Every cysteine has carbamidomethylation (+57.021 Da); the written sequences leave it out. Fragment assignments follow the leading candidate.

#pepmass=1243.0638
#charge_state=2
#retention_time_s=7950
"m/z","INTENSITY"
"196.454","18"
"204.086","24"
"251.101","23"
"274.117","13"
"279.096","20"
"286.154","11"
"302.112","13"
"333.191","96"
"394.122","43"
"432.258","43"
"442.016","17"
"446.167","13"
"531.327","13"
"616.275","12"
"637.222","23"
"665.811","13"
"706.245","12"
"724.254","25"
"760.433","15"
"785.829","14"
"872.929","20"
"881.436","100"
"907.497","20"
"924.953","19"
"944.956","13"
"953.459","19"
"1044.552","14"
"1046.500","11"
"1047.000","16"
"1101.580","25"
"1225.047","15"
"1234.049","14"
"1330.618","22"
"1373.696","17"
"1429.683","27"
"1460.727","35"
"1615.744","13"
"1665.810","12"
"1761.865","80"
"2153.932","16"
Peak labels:
y2 +WK: 333.191
y3 +V: 432.258
y4 +V: 531.327
y6 +TQ: 760.433
y7 +F: 907.497
y8 +H: 1044.552
y9 +G: 1101.580
y12 +GNT: 1373.696
y13 +S: 1460.727
y16 +PGF: 1761.865
y16++: 881.436
y17++ +S: 924.953
y18++ +G: 953.459
y19++ +W: 1046.500
b2 +DY: 279.096
b3 +D: 394.122
b5 +WG: 637.222
b6 +S: 724.254
y16-NH3++: 872.929
y18-NH3++: 944.956
b6-H2O: 706.245
a2: 251.101
p-H2O++: 1234.049
DW-CO internal: 274.117
VW internal: 286.154
DW internal: 302.112
DWGS internal: 446.167
y19++ 13C: 1047.000
Sequences that fit:
#1 DYDWGSPGFSGNTGHFTQVVWK [99%]
Formula: C115H153N29O34 | Bond coverage: 14 of 21 | Protein: Im:7150988 (LOC115581205, A0A671YVP4) | Species: Sparus aurata | Order not fixed by the main ion series: D1-Y2, P7-F9, G11-T13, T17-Q18, W21-K22

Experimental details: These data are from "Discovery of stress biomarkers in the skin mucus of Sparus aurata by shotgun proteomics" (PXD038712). Sample: Sparus aurata. Gilthead seabream were exposed to mild and more intense levels of different stressors (overcrowding, repeated net-handling, hypoxia) in triplicate tanks, with four fish per tank sampled. Skin mucus proteomes were profiled by shotgun proteomics to find minimally invasive stress biomarkers and stress-related pathway changes. Conditions of this sample: material: skin mucus; treatment: hypoxia. enzyme=trypsin. Data were collected on Q Exactive.